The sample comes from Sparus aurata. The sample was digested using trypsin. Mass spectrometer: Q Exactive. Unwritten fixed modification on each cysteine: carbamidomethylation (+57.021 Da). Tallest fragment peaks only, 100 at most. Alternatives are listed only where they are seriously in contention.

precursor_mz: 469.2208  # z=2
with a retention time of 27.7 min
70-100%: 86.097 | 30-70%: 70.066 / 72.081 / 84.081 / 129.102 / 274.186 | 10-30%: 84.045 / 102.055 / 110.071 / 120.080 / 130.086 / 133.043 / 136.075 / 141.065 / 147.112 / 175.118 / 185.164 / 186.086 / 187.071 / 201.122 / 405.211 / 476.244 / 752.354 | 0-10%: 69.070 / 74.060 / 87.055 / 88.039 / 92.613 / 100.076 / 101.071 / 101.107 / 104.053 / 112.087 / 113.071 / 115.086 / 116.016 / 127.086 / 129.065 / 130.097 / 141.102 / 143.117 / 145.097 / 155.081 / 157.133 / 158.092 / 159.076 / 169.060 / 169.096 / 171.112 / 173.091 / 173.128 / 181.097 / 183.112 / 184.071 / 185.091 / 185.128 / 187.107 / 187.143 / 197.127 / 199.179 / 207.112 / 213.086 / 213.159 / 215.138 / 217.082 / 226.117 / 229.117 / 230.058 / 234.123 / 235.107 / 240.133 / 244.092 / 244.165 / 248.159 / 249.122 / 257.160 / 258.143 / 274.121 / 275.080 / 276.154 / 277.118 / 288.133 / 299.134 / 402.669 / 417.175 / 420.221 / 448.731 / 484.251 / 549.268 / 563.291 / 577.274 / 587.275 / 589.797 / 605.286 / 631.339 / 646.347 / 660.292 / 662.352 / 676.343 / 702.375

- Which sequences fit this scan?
    ANFESDVR - very strong

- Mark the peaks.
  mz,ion
72.081,immonium V
84.045,immonium E-H2O
87.055,immonium N
88.039,immonium D
102.055,immonium E
112.087,immonium R-NH3
120.080,immonium F
158.092,a2
169.060,b2-NH3
175.118,y1
186.086,b2
257.160,y2-NH3
274.186,y2
476.244,y4
587.275,y5-H2O
605.286,y5
752.354,y6

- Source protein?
  Protein transport protein Sec31A (SEC31A, A0A671WPR0), residues 474 to 481.